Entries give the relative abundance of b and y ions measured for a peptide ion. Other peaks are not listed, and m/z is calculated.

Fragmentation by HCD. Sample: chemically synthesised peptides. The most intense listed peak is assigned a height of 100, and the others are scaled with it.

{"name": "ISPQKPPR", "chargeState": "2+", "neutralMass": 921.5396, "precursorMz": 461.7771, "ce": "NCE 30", "masses": [175.119, 201.123, 313.193, 361.719, 369.224, 405.235, 497.319, 625.378, 722.431, 809.463], "heights": [2, 5, 3, 100, 20, 27, 14, 6, 20, 2], "ann": ["y1", "b2", "y5²⁺", "y6²⁺", "y3", "y7²⁺", "y4", "y5", "y6", "y7"]}

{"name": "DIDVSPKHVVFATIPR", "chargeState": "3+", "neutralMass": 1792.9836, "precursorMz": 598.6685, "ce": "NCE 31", "masses": [175.119, 229.118, 272.172, 344.145, 352.708, 385.256, 443.214, 446.730, 486.303, 496.264, 520.306, 530.246, 545.798, 557.341, 584.353, 619.332, 632.880, 654.851, 676.396, 704.409, 725.930, 755.393, 783.444, 803.477, 892.452, 902.546, 991.521, 1039.605, 1090.589, 1167.700, 1264.752], "heights": [5, 39, 12, 51, 1, 7, 6, 15, 28, 16, 17, 4, 4, 46, 8, 1, 34, 1, 44, 100, 22, 1, 97, 55, 9, 25, 8, 24, 3, 3, 2], "ann": ["y1", "b2", "y2", "b3", "y6²⁺", "y3", "b4", "b8²⁺", "y4", "b9²⁺", "y9²⁺", "b5", "b10²⁺", "y5", "y10²⁺", "b11²⁺", "y11²⁺", "b12²⁺", "y12²⁺", "y6", "y13²⁺", "b7", "y14²⁺", "y7", "b8", "y8", "b9", "y9", "b10", "y10", "y11"]}

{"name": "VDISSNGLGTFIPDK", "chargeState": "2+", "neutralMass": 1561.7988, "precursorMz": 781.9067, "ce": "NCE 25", "masses": [147.113, 215.103, 262.140, 328.187, 359.193, 415.219, 472.277, 502.251, 616.294, 618.317, 619.345, 673.315, 674.859, 720.393, 732.372, 777.414, 786.399, 843.421, 890.498, 944.468, 947.520, 1061.563, 1091.537, 1148.595, 1204.621, 1235.627, 1348.711], "heights": [4, 9, 5, 7, 100, 6, 10, 2, 3, 1, 4, 3, 9, 4, 1, 21, 4, 1, 6, 1, 15, 13, 5, 18, 11, 31, 5], "ann": ["y1", "b2", "y2", "b3", "y3", "b4", "y4", "b5", "b6", "y12²⁺", "y5", "b7", "y13²⁺", "y6", "y14²⁺", "y7", "b8", "b9", "y8", "b10", "y9", "y10", "b11", "y11", "b12", "y12", "y13"]}